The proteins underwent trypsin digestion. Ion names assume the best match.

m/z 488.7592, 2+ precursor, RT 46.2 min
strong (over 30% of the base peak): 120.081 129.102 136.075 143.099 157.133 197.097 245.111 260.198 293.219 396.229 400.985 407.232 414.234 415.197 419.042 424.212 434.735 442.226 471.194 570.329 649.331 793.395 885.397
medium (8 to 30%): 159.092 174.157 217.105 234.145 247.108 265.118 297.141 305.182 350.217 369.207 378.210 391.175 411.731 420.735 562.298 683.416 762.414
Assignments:
234.145,y2
305.182,y3
562.298,y5
649.331,y6
762.414,y7
129.102,y1-H2O
159.092,Imm-W
Interpretation: (ac)-TALSAWASK
Estimated probability: 90%
Elemental formula: C44H69N11O14; Calculated monoisotopic mass: 975.5025 Da; Precursor mass error: +1.3 ppm; Matched intensity: 20%; Bonds covered: 5 of 8; Stretches of unproven order: T1-A2, A5-W6, S8-K9